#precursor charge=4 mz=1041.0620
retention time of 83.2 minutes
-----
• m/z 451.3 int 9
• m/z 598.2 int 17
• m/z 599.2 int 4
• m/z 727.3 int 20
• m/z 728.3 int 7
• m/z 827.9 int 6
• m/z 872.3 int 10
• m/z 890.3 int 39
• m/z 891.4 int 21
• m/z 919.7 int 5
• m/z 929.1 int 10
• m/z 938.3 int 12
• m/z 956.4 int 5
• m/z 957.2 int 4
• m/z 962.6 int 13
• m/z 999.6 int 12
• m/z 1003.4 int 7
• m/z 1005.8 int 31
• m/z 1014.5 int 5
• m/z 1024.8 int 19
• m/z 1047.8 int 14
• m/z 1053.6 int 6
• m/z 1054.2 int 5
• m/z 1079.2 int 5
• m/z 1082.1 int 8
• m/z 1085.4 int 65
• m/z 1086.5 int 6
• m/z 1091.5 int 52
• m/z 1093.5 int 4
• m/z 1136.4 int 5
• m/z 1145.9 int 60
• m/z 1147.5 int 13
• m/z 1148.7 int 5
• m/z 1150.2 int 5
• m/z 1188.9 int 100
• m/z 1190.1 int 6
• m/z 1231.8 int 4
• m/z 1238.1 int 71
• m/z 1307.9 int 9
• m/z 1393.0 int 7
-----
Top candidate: [+304.2071]-NWHEVNSSPSK[+304.2071]PTILTVDGLTEGSLYEFK[+304.2071], almost certain
Mass error: -1.5 ppm
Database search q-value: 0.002
Species: Homo sapiens
Precursor neutral mass: 4160.219 Da
Peak annotations: 451.3 y1, 598.2 y2, 599.2 y2 isotope, 727.3 y3, 728.3 y3 isotope, 872.3 b18^3 or y4-H2O, 890.3 y4, 891.4 y4 isotope, 929.1 b20^3 or b11-H2O^2, 938.3 b11^2, 962.6 b21^3 or y21-H2O^3, 1003.4 y5, 1005.8 b22^3, 1024.8 b23^3, 1047.8 b24-H2O^3 or b24-NH3^3, 1091.5 b25^3 or y25-H2O^3, 1093.5 b14^2, 1145.9 b26^3, 1147.5 y7, 1150.2 b15^2, 1188.9 b27^3, 1307.9 b18^2

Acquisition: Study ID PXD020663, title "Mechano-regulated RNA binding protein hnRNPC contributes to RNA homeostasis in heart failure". Origin (species): Homo sapiens. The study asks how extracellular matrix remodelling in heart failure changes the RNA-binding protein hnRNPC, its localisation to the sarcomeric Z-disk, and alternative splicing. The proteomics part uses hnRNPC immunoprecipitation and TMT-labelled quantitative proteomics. Protein cleavage by trypsin. Setup: Orbitrap Fusion Lumos, CID. MS2 resolution: low (0.5 m/z tolerance).